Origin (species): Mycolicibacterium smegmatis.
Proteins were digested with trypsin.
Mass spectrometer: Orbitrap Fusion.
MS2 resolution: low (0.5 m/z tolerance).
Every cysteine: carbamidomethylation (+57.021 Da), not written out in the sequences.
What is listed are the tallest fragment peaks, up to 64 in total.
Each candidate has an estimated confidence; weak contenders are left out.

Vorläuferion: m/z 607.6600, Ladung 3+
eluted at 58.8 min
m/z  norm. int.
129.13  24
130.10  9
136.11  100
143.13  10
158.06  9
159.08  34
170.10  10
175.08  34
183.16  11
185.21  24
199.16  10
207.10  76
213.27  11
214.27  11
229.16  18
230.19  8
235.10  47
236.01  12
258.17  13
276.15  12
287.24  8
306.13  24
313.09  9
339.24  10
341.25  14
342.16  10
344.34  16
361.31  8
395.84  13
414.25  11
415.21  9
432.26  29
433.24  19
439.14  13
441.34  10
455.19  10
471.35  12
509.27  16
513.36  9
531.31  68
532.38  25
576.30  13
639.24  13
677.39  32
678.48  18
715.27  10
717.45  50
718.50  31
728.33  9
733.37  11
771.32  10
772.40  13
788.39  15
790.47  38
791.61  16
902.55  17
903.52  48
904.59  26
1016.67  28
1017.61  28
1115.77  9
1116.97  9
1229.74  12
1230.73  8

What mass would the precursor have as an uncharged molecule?
1819.958 Da, obtained as 3 × (m/z − 1.00728).

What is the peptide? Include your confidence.
- YAAATNGGVLLITHYTR (confident, 99%)

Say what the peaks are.
imm Y: 136.11
a2: 207.10
y7: 903.52
b2: 235.10
y6: 790.47
y1: 175.08
y5: 677.39
y8: 1016.67
y7 isotope: 904.59
b3: 306.13
y5 isotope: 678.48
y8++: 509.27
y6 isotope: 791.61
y6-H2O: 772.40
y4: 576.30
y6++: 395.84
y2-H2O: 258.17
y3: 439.14
y11: 1229.74
y2: 276.15
y9: 1115.77
y1-NH3: 158.06
y11 isotope: 1230.73

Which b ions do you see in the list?
b2 and b3.